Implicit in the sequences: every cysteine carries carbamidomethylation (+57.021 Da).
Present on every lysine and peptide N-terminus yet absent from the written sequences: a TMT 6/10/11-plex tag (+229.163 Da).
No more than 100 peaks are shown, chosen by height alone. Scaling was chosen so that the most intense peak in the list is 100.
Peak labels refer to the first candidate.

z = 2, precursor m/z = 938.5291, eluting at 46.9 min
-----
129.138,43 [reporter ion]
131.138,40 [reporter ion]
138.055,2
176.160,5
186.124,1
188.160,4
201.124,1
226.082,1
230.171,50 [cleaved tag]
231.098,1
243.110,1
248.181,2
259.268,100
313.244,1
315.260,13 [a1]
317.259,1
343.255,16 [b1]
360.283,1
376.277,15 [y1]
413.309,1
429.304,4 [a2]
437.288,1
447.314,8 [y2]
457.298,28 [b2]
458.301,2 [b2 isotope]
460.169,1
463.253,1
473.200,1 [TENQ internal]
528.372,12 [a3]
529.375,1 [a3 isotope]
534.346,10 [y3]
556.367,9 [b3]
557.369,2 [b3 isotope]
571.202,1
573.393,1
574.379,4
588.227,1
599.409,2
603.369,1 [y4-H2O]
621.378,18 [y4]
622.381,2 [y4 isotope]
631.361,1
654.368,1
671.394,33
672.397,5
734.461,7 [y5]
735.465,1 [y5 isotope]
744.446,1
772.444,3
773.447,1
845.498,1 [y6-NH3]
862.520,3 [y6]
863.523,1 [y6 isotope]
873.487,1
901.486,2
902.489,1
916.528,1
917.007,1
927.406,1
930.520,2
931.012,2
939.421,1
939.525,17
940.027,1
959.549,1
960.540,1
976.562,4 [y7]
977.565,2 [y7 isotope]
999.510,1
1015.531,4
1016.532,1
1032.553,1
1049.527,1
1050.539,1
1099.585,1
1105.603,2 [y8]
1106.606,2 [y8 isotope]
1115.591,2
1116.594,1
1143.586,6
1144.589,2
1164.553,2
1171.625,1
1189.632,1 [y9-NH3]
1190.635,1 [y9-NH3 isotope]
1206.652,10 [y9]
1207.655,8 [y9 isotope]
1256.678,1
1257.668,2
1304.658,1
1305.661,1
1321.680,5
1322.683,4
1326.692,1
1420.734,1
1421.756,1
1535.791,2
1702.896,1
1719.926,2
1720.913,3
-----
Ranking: {"INVNTENQISSAK": "99%"}
PTMs: only the fixed ones
Calculated mass: 1875.0467 Da
Explained intensity: 55%
Bonds covered: 12 of 12
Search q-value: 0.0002
Protein match: Probable fructose-bisphosphate aldolase (fbaA, P13243)
Species: Bacillus subtilis
Neutral mass: 1875.044 Da
Order not shown by the fragments: none

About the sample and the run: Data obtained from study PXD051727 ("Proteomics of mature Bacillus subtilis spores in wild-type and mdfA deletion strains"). Sample: Bacillus subtilis PY79. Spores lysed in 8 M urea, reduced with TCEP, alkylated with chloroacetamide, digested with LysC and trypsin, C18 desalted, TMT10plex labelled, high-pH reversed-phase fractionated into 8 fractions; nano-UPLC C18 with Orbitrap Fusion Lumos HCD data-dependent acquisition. Recorded for this sample: strain: PY79; material: mature spores; extract: high pH reversed-phase peptide fraction; fraction: 4. Digestion of the proteins employed trypsin.